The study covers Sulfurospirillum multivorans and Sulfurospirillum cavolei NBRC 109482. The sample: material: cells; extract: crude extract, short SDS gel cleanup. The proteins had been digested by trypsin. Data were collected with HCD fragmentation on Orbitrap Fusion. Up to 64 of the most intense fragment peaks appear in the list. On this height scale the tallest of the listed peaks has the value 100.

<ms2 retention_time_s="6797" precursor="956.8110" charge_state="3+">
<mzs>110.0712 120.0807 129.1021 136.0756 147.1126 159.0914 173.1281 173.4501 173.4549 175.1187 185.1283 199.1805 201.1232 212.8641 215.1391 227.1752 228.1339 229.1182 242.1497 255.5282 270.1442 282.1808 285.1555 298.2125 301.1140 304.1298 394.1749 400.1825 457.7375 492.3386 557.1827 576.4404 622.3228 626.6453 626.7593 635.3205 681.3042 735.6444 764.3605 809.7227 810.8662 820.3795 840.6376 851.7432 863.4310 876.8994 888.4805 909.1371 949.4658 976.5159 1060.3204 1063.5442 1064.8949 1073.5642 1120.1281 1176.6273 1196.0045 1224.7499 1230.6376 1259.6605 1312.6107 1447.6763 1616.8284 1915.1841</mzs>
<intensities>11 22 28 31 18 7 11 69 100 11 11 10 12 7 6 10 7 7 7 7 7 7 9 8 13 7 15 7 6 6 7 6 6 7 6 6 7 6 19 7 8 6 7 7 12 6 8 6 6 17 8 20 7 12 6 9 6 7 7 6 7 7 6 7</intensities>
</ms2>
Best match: DANVTTSQGPSTAMLFALSLVEQLC(+57.02)SK (90%)
Formula: C122H202N32O43S2
Mass error: +2.3 ppm
Bond coverage: 10 of 26
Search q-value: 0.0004
From protein: YajL-like protein (SMUL_0809, A0AA86ALP7)
Protein positions: 143-169
Protein's organism: Sulfurospirillum multivorans
Observed mass: 2867.411 Da
Ion assignments:
y1 +K	147.1126
y3 +C(+57.02)S	394.1749
y5 +QL	635.3205
y6 +E	764.3605
y7 +V	863.4310
y8 +L	976.5159
y9 +S	1063.5442
y10 +L	1176.6273
b3 +DAN	301.1140
b4 +V	400.1825
y1-H2O	129.1021
y11-NH3	1230.6376
internal-ANV	285.1555
internal-TAM	304.1298
imm(F)	120.0807